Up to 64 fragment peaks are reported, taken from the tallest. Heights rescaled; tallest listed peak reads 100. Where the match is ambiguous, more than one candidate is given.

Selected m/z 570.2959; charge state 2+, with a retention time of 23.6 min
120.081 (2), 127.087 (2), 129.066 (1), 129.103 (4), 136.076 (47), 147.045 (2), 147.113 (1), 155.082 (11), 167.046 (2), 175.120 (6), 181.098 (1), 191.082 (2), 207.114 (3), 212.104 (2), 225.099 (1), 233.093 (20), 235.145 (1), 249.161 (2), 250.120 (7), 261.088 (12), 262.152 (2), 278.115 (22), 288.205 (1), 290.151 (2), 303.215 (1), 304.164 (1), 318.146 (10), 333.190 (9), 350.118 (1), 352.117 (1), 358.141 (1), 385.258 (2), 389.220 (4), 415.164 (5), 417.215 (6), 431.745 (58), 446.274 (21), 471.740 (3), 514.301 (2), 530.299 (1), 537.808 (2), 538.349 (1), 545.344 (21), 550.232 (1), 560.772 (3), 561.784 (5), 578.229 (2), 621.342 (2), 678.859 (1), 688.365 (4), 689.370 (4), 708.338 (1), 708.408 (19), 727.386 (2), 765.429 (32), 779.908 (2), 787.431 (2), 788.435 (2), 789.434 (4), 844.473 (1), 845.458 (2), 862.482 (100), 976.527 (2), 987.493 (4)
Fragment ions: 175.120: y1 +R, 262.152: y2 +S, 333.190: y3 +A, 446.274: y4 +L, 545.344: y5 +V, 708.408: y6 +Y, 765.429: y7 +G, 862.482: y8 +P, 431.745: y8^2, 976.527: y9 +N, 278.115: b2 +YN, 844.473: y8-18, 845.458: y8-17, 261.088: b2-17, 358.141: b3-17, 415.164: b4-17, 578.229: b5-17, 250.120: a2, 561.784: prec-17^2, 127.087: internal PG-28, 155.082: internal PG, 212.104: internal NP, 318.146: internal PGY, 417.215: internal PGYV, 530.299: internal PGYVL, 136.076: immonium Y
First choice: YNPGYVLASR - confident, 99%
Monoisotopic mass: 1138.5771 Da; Matched intensity: 80%; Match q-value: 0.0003; Source protein: 5'-3' exoribonuclease 1 (XRN1, Q8IZH2)

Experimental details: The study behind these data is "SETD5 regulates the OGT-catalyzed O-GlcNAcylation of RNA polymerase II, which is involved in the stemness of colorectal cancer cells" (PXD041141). Sample from Homo sapiens. The study asks how SETD5 drives stemness of colorectal cancer cells and whether it mediates OGT-catalyzed O-GlcNAcylation of RNA polymerase II. For mass spectrometry, Flag-tagged SETD5 was expressed in HEK293T cells together with OGT under OGA inhibitor (Thiamet-G) treatment, immunoprecipitated, and gel-digested to map its O-GlcNAcylation sites. Experimental condition: strain: HEK293T; material: cells, anti-FLAG immunoprecipitate (SETD5 gel band); genotype: Flag-SETD5 and OGT overexpression; treatment: Thiamet-G (OGA inhibitor); extract: anti-FLAG immunoprecipitation, in-gel tryptic digest. The proteins underwent trypsin digestion. Instrument and fragmentation method: Orbitrap Fusion Lumos, HCD.